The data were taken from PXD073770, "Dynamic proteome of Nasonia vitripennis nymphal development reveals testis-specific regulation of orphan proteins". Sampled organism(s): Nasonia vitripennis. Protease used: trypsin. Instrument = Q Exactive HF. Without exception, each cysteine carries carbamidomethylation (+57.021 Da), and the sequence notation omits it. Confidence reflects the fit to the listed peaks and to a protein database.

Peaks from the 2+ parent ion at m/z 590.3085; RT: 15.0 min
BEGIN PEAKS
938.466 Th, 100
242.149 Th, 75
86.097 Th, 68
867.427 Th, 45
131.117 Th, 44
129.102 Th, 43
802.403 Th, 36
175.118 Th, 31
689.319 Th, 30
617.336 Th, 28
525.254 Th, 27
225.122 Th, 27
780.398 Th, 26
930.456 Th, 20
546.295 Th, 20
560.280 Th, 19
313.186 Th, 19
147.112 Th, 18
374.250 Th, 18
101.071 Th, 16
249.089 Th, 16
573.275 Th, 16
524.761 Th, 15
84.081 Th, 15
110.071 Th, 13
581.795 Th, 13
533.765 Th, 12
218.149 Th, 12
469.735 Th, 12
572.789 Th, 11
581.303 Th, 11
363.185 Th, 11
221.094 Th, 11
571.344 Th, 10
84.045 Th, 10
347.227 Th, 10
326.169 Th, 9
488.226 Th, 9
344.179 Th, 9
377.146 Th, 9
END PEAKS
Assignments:
  84.045 immonium Q-NH3
  84.081 immonium K-NH3
  86.097 immonium L/I
  101.071 immonium Q
  175.118 y1+
  225.122 b2-NH3+
  242.149 b2+
  313.186 b3+
  374.250 y3+
  469.735 y9++
  524.761 y10-H2O++
  525.254 y10-NH3++
  533.765 y10++
  546.295 y5+
  581.303 precursor-H2O++
  581.795 precursor-NH3++
  617.336 y6+
  780.398 y7+
  867.427 y8+
  938.466 y9+
Assignment: LQASYAGDKAR (confidence 0.99)
Formula: C50H82N16O17 | Monoisotopic mass: 1178.6044 Da | Bond coverage: 8 of 10 | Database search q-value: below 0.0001 | Residues the ladder does not order: G7-D8, K9-A10